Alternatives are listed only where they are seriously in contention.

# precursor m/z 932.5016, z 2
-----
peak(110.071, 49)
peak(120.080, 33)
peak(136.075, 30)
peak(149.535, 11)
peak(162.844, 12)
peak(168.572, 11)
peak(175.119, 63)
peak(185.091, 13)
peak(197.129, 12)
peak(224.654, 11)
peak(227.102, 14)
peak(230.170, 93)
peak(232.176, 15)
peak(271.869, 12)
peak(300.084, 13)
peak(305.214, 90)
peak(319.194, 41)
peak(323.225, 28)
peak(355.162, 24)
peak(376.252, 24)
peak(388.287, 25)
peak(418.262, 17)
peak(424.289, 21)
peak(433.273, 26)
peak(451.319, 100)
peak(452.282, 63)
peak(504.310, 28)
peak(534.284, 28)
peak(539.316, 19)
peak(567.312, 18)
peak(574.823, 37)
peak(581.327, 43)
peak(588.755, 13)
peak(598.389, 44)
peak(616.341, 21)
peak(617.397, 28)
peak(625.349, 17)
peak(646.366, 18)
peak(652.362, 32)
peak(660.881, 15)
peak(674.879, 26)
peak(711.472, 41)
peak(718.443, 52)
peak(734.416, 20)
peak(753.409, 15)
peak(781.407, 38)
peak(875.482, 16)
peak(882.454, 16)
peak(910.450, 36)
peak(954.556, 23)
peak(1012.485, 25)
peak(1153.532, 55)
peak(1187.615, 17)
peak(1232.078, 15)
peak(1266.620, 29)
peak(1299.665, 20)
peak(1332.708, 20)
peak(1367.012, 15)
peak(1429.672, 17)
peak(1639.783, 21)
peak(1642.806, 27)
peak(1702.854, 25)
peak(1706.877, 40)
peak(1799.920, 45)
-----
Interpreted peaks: 451.319 [y1] | 305.214 [cleaved tag] | 452.282 [b1] | 1153.532 [b7] | 598.389 [y2] | 581.327 [b2] | 711.472 [y3] | 781.407 [b4] | 910.450 [b5] | 120.080 [imm(F)] | 652.362 [b3] | 1266.620 [b8] | 954.556 [y5] | 424.289 [a1] | 882.454 [a5] | 753.409 [a4]
Shortlist:
1) [+304.2071]-FEAEEQDLFK[+304.2071] (prob. 99%)
Modifications: a TMTpro tag on the N-terminus and a TMTpro tag on K10; Formula: C73[13C]14H132N14[15N]4O26; Monoisotopic mass: 1862.9911 Da; Error: -1.3 ppm; Matched intensity: 36%; Backbone bonds with an ion: 8 of 9; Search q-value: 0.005; Protein match: EH domain-containing protein 1 (Ehd1, Q9WVK4); Protein positions: 271-280; Organism: Mus musculus; Specificity: one end was not made by the enzyme; Order taken from the database: Q6-D7

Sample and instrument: Taxon: Mus musculus. Sample conditions: strain: C57BL/6J; genotype: wild type; mixed in run: ages 6, 15, 24 and 30 months. The enzyme used for digestion was trypsin. Instrument of acquisition: Orbitrap Fusion Lumos.